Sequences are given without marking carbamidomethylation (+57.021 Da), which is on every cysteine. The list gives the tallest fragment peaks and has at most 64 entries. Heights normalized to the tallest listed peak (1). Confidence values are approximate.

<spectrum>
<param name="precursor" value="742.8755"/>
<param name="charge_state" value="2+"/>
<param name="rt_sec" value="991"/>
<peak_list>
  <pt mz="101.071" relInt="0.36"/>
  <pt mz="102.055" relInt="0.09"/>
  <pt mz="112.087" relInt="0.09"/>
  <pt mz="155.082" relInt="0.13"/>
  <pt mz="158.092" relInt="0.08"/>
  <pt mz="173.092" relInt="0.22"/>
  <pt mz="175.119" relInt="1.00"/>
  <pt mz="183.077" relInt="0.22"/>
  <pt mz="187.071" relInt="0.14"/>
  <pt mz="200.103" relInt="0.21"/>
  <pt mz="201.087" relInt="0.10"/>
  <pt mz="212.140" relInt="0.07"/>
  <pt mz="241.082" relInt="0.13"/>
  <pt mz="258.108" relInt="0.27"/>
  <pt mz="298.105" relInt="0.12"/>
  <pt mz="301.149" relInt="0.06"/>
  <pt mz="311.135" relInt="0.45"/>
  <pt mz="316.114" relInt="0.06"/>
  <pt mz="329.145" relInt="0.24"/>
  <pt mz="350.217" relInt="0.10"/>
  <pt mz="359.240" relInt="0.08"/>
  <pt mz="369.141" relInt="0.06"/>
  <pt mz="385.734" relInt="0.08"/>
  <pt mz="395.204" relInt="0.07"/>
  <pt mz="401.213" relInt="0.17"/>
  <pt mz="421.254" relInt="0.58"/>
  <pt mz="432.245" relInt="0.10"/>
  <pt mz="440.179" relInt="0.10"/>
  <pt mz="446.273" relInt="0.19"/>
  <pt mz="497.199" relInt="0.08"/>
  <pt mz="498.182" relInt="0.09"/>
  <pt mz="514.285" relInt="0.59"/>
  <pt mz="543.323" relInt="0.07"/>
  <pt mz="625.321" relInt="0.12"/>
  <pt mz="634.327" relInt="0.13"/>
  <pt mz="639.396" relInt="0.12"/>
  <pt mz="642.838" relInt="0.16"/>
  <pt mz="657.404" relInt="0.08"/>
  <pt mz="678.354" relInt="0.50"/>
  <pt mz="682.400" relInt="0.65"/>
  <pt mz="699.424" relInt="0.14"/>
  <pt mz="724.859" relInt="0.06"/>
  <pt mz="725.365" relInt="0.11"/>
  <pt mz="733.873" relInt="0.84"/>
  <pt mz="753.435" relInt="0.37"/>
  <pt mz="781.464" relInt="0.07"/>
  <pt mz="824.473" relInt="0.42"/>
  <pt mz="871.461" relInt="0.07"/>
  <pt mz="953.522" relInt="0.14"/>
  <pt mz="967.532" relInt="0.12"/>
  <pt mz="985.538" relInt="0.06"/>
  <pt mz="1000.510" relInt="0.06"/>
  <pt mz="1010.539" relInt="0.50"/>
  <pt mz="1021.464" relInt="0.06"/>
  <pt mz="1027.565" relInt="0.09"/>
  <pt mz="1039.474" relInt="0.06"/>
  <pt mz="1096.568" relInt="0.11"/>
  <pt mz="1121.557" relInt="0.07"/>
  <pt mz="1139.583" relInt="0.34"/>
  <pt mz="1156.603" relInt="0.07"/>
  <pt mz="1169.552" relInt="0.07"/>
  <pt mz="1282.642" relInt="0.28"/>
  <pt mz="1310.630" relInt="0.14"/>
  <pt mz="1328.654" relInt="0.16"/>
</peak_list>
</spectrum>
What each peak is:
mz,ion
175.12,y1
733.87,precursor-H2O++
682.40,y6-NH3
514.29,y10++
421.25,y8++
1010.54,y10-NH3
678.35,y13++
311.14,b3-H2O
824.47,y8-NH3
753.44,y7-NH3
101.07,imm(Q)
1139.58,y11-NH3
1282.64,a13
258.11,internal-QE
329.15,b3
183.08,b2-H2O
173.09,a2
200.10,internal-AQ
446.27,y4
642.84,y12++
187.07,internal-EG
953.52,y9-NH3
1310.63,b13
699.42,y6
634.33,y12-NH3++
298.11,internal-EGE-H2O
440.18,b4-H2O
201.09,b2
112.09,imm(R-NH3)
102.06,a1
1027.57,y10
498.18,b5-NH3
497.20,b5-H2O
385.73,y7++
158.09,y1-NH3
359.24,y3
1156.60,y11
316.11,internal-EGE
1039.47,b10
301.15,a3
1021.46,b10-H2O
Candidate: EAQEGEAAPRSALR (0.99)
Formula: C60H101N21O23
Theoretical neutral mass: 1483.7379 Da
Explained intensity: 83%
Observed mass: 1483.736 Da
Order not fixed by the main ion series: G5-E6, P9-R10, A12-L13

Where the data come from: The sample: run type: standard. For these spectra the fragmentation method was HCD. The peptides are synthetic standards.